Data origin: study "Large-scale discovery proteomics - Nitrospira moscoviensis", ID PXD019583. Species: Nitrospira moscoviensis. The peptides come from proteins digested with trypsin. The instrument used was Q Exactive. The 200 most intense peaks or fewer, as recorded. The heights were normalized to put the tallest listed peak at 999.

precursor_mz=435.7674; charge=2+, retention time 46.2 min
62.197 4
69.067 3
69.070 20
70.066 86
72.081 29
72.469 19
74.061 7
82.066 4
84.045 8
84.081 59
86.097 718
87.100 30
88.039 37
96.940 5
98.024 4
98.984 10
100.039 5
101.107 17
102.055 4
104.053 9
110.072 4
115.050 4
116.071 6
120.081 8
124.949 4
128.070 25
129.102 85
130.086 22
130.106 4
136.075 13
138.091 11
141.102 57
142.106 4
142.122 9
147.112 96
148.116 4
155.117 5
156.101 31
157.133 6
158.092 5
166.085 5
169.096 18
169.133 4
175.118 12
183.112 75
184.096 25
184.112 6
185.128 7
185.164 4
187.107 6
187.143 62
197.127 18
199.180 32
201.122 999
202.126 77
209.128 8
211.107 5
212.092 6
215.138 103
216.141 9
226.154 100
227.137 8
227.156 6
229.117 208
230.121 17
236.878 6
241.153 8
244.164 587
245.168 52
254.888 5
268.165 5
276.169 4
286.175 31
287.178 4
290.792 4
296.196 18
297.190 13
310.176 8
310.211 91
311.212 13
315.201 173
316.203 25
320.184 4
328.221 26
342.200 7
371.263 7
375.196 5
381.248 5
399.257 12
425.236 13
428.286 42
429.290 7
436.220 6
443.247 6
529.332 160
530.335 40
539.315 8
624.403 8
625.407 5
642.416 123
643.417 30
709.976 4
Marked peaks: y1 +K 147.11, y2 +P 244.16, y3 +A 315.20, y4 +I 428.29, y5 +T 529.33, y6 +I 642.42, b2 +DL 229.12, b3 +I 342.20, b4 +T 443.25, y1-H2O 129.10, y1-NH3 130.09, y2-H2O 226.15, y2-NH3 227.14, y3-H2O 297.19, y6-H2O 624.40, b2-H2O 211.11, b4-H2O 425.24, a1 88.04, a2 201.12, AP-CO internal 141.10, IA-CO internal 157.13, AP internal 169.10, IA internal 185.13, IT-CO internal 187.14, IT-H2O internal 197.13, IT internal 215.14, TIA-H2O internal 268.17, TIA internal 286.18, LIT-H2O internal 310.21, LIT internal 328.22, ITIA internal 399.26, immonium P 70.07, immonium T 74.06, immonium K-NH3 84.08, immonium L/I 86.10, immonium K 101.11, immonium L/I isotope 87.10, y1-H2O isotope 130.11, AP-CO internal isotope 142.11, y1 isotope 148.12, a2 isotope 202.13, IT internal isotope 216.14, y2-H2O isotope 227.16, b2 isotope 230.12, y2 isotope 245.17, TIA internal isotope 287.18, LIT-H2O internal isotope 311.21, y3 isotope 316.20, y4 isotope 429.29, y5 isotope 530.34, y6-H2O isotope 625.41, y6 isotope 643.42
Likeliest peptide: DLITIAPK, firm, 99%
PTMs: none
Theoretical neutral mass: 869.5222 Da
Intensity explained: 89%
Organism: Nitrospira moscoviensis
Stretches of unproven order: D1-L2